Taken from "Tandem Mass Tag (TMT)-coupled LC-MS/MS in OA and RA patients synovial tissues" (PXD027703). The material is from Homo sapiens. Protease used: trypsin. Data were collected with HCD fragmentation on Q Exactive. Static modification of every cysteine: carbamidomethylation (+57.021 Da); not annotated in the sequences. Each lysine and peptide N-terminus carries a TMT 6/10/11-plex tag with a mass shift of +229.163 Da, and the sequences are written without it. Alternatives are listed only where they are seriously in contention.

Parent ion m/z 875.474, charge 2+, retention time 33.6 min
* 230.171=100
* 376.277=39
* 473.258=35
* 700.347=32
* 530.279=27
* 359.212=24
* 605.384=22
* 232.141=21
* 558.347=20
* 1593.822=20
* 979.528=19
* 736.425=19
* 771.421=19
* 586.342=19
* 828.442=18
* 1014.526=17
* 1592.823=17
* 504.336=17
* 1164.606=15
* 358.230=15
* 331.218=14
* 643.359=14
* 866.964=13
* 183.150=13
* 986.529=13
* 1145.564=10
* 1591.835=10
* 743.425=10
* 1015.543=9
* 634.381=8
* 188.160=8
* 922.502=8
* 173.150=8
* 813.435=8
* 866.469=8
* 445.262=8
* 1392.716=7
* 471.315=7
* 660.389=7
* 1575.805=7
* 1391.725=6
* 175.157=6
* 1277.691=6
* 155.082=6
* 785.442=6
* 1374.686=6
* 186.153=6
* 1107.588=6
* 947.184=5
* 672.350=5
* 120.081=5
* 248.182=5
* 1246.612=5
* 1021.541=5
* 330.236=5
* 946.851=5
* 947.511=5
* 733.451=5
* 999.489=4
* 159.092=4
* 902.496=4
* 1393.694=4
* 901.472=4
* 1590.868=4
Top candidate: ENLGQGWMTQK (prob. 99%)
Modified residues: only the fixed ones | Chemical formula: C71[13C]8H126N18[15N]2O22S | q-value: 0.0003 | Neutral mass: 1748.933 Da
Peak assignments:
* 230.171=100 (tag ion)
* 376.277=39 (y(1))
* 473.258=35 (b(2))
* 700.347=32 (n/a)
* 530.279=27 (n/a)
* 359.212=24 (b(1))
* 605.384=22 (y(3))
* 232.141=21 (n/a)
* 558.347=20 (a(3))
* 1593.822=20 (n/a)
* 979.528=19 (y(6))
* 736.425=19 (y(4))
* 771.421=19 (b(5))
* 586.342=19 (b(3))
* 828.442=18 (b(6))
* 1014.526=17 (b(7))
* 1592.823=17 (n/a)
* 504.336=17 (y(2))
* 1164.606=15 (y(8))
* 358.230=15 (n/a)
* 331.218=14 (a(1))
* 643.359=14 (b(4))
* 866.964=13 (parent-NH3²⁺)
* 183.150=13 (n/a)
* 986.529=13 (a(7))
* 1145.564=10 (b(8))
* 1591.835=10 (n/a)
* 743.425=10 (a(5))
* 1015.543=9 (n/a)
* 634.381=8 (n/a)
* 188.160=8 (n/a)
* 922.502=8 (y(5))
* 173.150=8 (n/a)
* 813.435=8 (n/a)
* 866.469=8 (parent-H2O²⁺)
* 445.262=8 (a(2))
* 1392.716=7 (y(10) 13C)
* 471.315=7 (n/a)
* 660.389=7 (n/a)
* 1575.805=7 (n/a)
* 1391.725=6 (y(10))
* 175.157=6 (n/a)
* 1277.691=6 (y(9))
* 155.082=6 (n/a)
* 785.442=6 (n/a)
* 1374.686=6 (n/a)
* 186.153=6 (n/a)
* 1107.588=6 (y(7))
* 947.184=5 (n/a)
* 672.350=5 (n/a)
* 120.081=5 (n/a)
* 248.182=5 (n/a)
* 1246.612=5 (b(9))
* 1021.541=5 (n/a)
* 330.236=5 (n/a)
* 946.851=5 (n/a)
* 947.511=5 (n/a)
* 733.451=5 (n/a)
* 999.489=4 (n/a)
* 159.092=4 (Imm-W)
* 902.496=4 (n/a)
* 1393.694=4 (n/a)
* 901.472=4 (n/a)
* 1590.868=4 (n/a)